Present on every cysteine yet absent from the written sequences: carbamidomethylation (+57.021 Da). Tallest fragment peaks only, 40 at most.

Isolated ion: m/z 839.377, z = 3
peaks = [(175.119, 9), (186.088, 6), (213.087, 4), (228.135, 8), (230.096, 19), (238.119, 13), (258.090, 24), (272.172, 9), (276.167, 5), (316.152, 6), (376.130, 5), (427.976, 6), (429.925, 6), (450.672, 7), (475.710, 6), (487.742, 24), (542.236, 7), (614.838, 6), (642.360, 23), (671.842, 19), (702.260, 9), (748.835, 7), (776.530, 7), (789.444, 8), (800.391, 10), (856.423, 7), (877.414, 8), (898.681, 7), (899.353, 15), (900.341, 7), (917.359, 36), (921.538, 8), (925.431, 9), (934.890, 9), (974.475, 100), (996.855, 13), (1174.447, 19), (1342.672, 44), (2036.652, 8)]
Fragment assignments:
* 175.119 = y1 +R
* 276.167 = y2 +T
* 877.414 = y7
* 974.475 = y8 +P
* 487.742 = y8++
* 1342.672 = y12
* 671.842 = y12++
* 800.391 = y14++ +PC
* 542.236 = b5
* 702.260 = b6 +C
* 917.359 = b8 +SQ
* 1174.447 = b10 +PC
* 213.087 = b4-H2O++
* 899.353 = b8-H2O
* 900.341 = b8-NH3
* 450.672 = b8-NH3++
* 230.096 = PC-CO internal
* 258.090 = PC internal
* 376.130 = CSQ internal
Peptide candidates:
1) MHSSVCSQPCPGTLPCALQETR - 90%
Mods: only the fixed ones | Bonds covered: 8 of 21 | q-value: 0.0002 | Protein match: Actin-binding LIM protein 2 (Ablim2, E9Q4K0) | Location: 275-296 | Protein's organism: Mus musculus | Measured neutral mass: 2515.109 Da

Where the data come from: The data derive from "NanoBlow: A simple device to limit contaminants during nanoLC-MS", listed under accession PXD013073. The sample was sourced from Mus musculus. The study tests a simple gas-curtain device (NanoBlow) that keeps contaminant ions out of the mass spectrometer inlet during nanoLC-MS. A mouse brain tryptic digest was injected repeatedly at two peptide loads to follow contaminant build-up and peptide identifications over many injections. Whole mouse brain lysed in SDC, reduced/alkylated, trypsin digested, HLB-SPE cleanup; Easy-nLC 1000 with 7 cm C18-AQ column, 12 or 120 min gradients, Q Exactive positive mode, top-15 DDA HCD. Experimental condition: material: brain tryptic digest; dose: 100 ng peptide injected. Peptides were generated by digestion with trypsin. MS instrument: Q Exactive | fragmentation: HCD.